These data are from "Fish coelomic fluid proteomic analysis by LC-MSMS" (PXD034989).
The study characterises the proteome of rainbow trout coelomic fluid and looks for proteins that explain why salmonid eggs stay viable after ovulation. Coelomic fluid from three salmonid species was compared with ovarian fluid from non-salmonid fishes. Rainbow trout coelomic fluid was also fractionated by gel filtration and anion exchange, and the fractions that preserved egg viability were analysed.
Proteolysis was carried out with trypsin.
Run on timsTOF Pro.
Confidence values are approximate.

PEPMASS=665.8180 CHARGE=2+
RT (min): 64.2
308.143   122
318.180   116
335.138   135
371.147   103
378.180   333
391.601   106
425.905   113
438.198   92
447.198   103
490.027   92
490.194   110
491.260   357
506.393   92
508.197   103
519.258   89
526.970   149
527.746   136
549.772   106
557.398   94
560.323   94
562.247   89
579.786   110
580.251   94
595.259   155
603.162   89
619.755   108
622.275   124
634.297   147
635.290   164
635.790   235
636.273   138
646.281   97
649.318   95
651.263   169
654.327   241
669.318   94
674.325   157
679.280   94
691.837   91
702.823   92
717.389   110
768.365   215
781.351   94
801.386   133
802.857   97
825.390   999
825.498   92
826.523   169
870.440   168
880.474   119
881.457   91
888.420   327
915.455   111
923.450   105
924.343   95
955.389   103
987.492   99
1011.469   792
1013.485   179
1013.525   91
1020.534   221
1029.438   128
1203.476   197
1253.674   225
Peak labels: 378.180 -> y3; 491.260 -> y4; 654.327 -> y5; 768.365 -> y6; 825.390 -> y7; 1011.469 -> y8
Proposed sequence: TAFWGNYLAC[+57.0215]K (99%)
Modified residues: carbamidomethylation on C10
Elemental formula: C62H87N15O16S
Bonds covered: 6 of 10
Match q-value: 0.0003
From protein: Prothrombin (LOC106587117, A0A1S3PSF0)
Residues: 79-89
Precursor neutral mass: 1329.621 Da
Stretches of unproven order: T1-F3, A9-K11